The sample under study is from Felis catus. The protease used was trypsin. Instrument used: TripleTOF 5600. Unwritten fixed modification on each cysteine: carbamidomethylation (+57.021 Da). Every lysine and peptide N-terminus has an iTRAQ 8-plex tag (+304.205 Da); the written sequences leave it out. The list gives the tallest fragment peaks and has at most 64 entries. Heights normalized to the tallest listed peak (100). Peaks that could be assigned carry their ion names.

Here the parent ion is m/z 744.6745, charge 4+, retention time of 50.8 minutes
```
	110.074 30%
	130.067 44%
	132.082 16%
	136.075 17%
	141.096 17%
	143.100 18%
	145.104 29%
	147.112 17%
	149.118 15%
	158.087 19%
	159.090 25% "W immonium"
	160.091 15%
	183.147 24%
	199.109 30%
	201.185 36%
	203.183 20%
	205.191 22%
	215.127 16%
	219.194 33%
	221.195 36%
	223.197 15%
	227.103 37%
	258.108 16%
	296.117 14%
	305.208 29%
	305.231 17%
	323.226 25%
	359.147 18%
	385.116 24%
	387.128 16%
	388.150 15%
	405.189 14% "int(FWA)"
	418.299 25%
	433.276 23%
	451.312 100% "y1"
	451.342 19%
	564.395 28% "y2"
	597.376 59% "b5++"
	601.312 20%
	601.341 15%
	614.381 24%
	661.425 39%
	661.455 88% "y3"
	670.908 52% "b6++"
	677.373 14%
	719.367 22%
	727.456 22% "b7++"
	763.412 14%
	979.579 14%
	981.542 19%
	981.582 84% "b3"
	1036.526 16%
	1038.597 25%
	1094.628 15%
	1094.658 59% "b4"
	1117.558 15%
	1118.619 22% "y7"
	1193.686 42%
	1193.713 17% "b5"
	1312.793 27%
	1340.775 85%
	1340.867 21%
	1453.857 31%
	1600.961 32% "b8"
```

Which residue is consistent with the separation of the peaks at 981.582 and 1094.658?
Observed 113.076, residue mass 113.084, matched to leucine or isoleucine (L/I).

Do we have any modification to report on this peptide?
Modifications to report: none.

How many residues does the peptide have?
It has 17 residues.

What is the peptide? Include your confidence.
KEDLVFIFWAPECAPLK
Confidence in the match: confident, 99%

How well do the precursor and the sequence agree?
Referenced to the computed m/z of 744.6762, the error is -2.3 ppm.

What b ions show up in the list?
b3, b4, b5, b6, b7 and b8.

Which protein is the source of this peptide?
ADF-H domain-containing protein (MANF, A0ABI7ZQ15), residues 140 to 156.

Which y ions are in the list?
y1, y2, y3 and y7.